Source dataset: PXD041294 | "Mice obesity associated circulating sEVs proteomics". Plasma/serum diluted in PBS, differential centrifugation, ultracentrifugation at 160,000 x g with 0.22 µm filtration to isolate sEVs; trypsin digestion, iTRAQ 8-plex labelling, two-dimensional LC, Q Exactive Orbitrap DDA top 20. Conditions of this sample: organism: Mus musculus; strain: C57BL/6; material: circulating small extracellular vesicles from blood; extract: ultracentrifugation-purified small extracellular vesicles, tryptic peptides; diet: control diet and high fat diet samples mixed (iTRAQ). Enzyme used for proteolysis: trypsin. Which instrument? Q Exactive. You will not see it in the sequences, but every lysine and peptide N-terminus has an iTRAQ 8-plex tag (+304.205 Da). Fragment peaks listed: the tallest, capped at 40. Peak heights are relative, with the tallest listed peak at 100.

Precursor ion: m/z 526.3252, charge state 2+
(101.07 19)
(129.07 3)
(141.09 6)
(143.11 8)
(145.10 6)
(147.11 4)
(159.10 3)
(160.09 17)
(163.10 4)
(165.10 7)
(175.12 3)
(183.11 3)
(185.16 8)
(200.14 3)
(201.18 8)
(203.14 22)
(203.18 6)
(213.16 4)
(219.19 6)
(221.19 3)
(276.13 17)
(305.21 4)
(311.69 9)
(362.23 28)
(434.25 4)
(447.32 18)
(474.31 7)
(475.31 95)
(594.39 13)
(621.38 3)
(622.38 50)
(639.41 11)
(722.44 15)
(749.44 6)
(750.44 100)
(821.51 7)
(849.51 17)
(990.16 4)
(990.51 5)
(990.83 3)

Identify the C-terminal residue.
A (alanine).

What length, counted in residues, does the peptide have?
The peptide is 7 residues long.

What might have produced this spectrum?
GLFQVLA, 0.90

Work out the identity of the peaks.
imm. Q 101.07, internal VL-CO 185.16, y2 203.14, internal VL 213.16, internal FQ 276.13, b1 362.23, a2 447.32, b2 475.31, a3 594.39, b3 622.38, a4 722.44, b4 750.44, a5 821.51, b5 849.51

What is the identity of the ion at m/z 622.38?
The m/z 622.38 peak is b3, meaning the first 3 residues (GLF), charge 1+.